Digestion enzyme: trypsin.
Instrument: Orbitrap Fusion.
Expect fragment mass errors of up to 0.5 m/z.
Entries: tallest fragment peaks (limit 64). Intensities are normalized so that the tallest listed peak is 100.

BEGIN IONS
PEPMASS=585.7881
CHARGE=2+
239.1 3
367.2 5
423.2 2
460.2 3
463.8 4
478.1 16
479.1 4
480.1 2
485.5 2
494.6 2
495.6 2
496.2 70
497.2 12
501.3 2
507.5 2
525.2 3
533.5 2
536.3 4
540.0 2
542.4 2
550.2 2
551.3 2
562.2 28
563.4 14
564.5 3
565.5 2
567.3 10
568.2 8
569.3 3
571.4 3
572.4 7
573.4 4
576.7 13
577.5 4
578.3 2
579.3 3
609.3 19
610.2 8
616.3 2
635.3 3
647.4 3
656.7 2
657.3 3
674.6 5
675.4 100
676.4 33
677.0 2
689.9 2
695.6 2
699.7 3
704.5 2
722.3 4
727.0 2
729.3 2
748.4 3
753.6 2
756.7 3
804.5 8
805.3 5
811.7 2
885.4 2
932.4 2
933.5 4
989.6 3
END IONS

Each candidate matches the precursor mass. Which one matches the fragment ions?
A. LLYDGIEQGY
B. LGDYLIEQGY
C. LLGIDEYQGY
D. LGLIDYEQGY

B, namely LGDYLIEQGY.

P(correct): 0.99
Peak annotations: 239.1: y2+ | 367.2: y3+ | 478.1: y4-H2O+ | 496.2: y4+ | 497.2: y4+ 13C | 562.2: b5+ | 563.4: b5+ 13C | 576.7: precursor-H2O++ | 609.3: y5+ | 610.2: y5+ 13C | 647.4: a6+ | 657.3: b6-H2O+ | 675.4: b6+ | 676.4: b6+ 13C | 722.3: y6+ | 804.5: b7+ | 805.3: b7+ 13C | 885.4: y7+ | 932.4: b8+ | 989.6: b9+